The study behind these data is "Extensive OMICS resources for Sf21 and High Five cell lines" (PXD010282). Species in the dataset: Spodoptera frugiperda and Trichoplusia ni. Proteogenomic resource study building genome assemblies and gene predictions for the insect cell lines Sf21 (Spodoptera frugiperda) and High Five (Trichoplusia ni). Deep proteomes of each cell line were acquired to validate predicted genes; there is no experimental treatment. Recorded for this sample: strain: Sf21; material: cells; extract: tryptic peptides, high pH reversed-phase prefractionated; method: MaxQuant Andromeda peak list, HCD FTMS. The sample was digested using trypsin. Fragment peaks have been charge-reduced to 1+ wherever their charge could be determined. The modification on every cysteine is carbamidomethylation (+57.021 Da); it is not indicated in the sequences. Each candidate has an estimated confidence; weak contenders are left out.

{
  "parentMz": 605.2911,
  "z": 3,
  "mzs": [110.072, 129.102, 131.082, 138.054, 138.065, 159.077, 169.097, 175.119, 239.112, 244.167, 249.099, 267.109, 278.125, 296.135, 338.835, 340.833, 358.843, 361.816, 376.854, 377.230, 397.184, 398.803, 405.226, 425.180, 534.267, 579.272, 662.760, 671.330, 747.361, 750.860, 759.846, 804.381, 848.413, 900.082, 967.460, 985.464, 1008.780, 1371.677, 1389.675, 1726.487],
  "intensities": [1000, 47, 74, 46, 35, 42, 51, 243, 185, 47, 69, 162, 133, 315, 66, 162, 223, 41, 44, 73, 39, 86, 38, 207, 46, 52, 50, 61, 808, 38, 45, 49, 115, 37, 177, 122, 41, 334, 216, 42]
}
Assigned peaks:
m/z 110.072: imm. H
m/z 131.082: a2
m/z 159.077: b2
m/z 169.097: internal PA
m/z 175.119: y1
m/z 239.112: internal HT
m/z 249.099: internal HE-H2O
m/z 267.109: internal HE
m/z 278.125: b3-H2O
m/z 296.135: b3
m/z 397.184: a4
m/z 405.226: internal PGLH
m/z 425.180: b4
m/z 579.272: y5
m/z 747.361: y7
m/z 750.860: y14-H2O++
m/z 848.413: y8
m/z 967.460: y9-H2O
m/z 985.464: y9
m/z 1371.677: y13-H2O
m/z 1389.675: y13
Likeliest peptide: SAHEPGLHHTPASSTER
Match confidence: 99%
Alternatives: none
Modified residues: none | Molecular formula: C75H116N26O27 | Explained intensity: 78%